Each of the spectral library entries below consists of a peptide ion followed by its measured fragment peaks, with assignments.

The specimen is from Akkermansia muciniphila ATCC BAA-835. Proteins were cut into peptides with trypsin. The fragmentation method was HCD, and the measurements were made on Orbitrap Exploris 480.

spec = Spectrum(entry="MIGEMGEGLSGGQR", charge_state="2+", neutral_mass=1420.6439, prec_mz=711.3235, MZ=[104.053, 110.166, 120.081, 129.102, 130.842, 171.113, 172.115, 175.119, 187.071, 217.137, 244.093, 245.132, 261.091, 269.124, 286.151, 300.155, 302.153, 318.112, 360.196, 375.135, 403.201, 413.216, 417.221, 430.240, 431.194, 449.149, 469.212, 486.239, 487.231, 496.234, 504.253, 529.236, 543.296, 580.259, 600.272, 617.343, 645.807, 646.330, 650.798, 674.359, 693.345, 694.330, 701.846, 702.838, 803.400, 810.490, 821.430, 842.414, 843.400, 844.392, 860.422, 892.469, 963.470, 973.460, 974.444, 991.462, 1007.493, 1120.504, 1135.551, 1159.513, 1177.526, 1181.648, 1246.585, 1290.613], RelativeIntensity=[14, 2, 2, 7, 3, 2, 14, 9, 6, 86, 2, 22, 2, 3, 3, 7, 12, 11, 2, 2, 7, 4, 10, 4, 15, 2, 3, 5, 3, 3, 22, 15, 9, 2, 3, 7, 3, 12, 3, 41, 4, 3, 16, 6, 15, 2, 8, 3, 2, 3, 73, 15, 2, 2, 2, 61, 2, 11, 4, 5, 100, 3, 2, 5], ann=["Imm-M", "", "", "", "", "int. IG", "", "y1", "int. GE", "a2", "int. GEG", "b2", "int. EM", "", "y2-NH3", "int. IGE", "b3", "int. GEM", "y3", "int. GEMG", "a4", "", "y4", "", "b4", "", "", "y5-H2O", "", "y10++", "y5", "", "", "y12-H2O++", "", "", "y13++", "", "", "y7", "", "", "", "", "y8", "", "", "y9-H2O", "y9-NH3", "", "y9", "", "", "y10-H2O", "y10-NH3", "y10", "", "y11", "", "y12-H2O", "y12", "", "", "y13"])
Conf.: highly likely, 90%

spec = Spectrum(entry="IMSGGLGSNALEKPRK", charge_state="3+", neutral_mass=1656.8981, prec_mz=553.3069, MZ=[104.053, 110.071, 113.071, 129.102, 161.074, 169.133, 175.119, 189.069, 213.088, 213.123, 217.137, 222.123, 240.134, 241.116, 245.131, 258.144, 262.151, 303.178, 358.676, 359.179, 361.218, 400.267, 425.227, 445.254, 453.724, 457.240, 474.304, 510.730, 528.359, 532.253, 544.333, 545.282, 550.315, 606.858, 619.293, 633.291, 635.368, 637.367, 643.349, 653.859, 657.412, 661.311, 663.878, 698.384, 698.886, 702.827, 704.333, 707.393, 716.346, 734.827, 752.392, 763.903, 764.407, 770.497, 772.916, 796.359, 849.446, 883.389, 940.464, 941.462, 978.489, 1020.447, 1042.599, 1099.623], RelativeIntensity=[4, 15, 18, 41, 9, 13, 6, 3, 3, 3, 18, 3, 22, 3, 5, 6, 3, 12, 3, 3, 4, 6, 21, 3, 3, 2, 4, 4, 4, 3, 2, 5, 7, 3, 2, 4, 3, 17, 3, 4, 3, 4, 7, 3, 4, 3, 4, 36, 6, 5, 9, 2, 3, 3, 9, 3, 100, 10, 2, 4, 18, 6, 2, 5], ann=["Imm-M", "", "", "y1-H2O", "", "", "", "", "", "", "a2", "", "", "", "b2", "", "", "", "", "", "", "y3", "", "", "", "", "", "", "y4", "", "", "", "y10++", "y11++", "", "", "y12++", "", "", "", "y5", "", "y13++", "y14-H2O++", "y14-NH3++", "", "", "y14++", "", "", "", "y15-H2O++", "y15-NH3++", "y6", "y15++", "", "", "", "", "", "", "", "y9", "y10"])
Conf.: almost certain, 99%